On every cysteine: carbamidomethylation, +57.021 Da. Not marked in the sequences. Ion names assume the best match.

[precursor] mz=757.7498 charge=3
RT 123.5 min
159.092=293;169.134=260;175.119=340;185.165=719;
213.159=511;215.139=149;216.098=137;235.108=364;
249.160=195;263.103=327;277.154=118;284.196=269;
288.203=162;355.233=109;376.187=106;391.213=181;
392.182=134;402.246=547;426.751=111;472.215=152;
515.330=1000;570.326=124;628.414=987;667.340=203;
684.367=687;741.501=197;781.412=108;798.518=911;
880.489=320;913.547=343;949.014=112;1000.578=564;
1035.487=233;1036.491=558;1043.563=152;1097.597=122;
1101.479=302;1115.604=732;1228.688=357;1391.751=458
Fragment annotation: 175.119 = y1 | 288.203 = y2 | 402.246 = y3 | 515.330 = y4 | 628.414 = y5 | 741.501 = y6 | 798.518 = y7 | 913.547 = y8 | 1000.578 = y9 | 1115.604 = y10 | 1228.688 = y11 | 1391.751 = y12 | 213.159 = b2 | 284.196 = b3 | 355.233 = b4 | 570.326 = b6 | 684.367 = b7 | 781.412 = b8 | 880.489 = b9 | 1097.597 = y10-H2O | 667.340 = b7-NH3 | 185.165 = a2 | 216.098 = int(SQ) | 249.160 = int(YL-CO) | 277.154 = int(YL) | 392.182 = int(YLD)
Top candidate: VIAASQNPVYLDSDGLLLNLR (99%)
Calculated mass: 2270.2270 Da
Precursor mass error: +0.2 ppm
Intensity explained: 76%
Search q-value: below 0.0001
Species: Nematostella vectensis
Observed mass: 2270.228 Da
Order not shown by the fragments: V1-I2, S5-Q6

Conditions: Origin (species): Nematostella vectensis. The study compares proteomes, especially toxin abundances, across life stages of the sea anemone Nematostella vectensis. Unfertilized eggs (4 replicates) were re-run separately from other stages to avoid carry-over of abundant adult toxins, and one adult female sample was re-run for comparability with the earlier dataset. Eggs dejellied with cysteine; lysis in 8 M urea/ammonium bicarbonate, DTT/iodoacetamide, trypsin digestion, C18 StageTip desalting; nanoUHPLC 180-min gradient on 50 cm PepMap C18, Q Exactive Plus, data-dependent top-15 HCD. Proteolysis was carried out with trypsin. How were the ions fragmented? By HCD.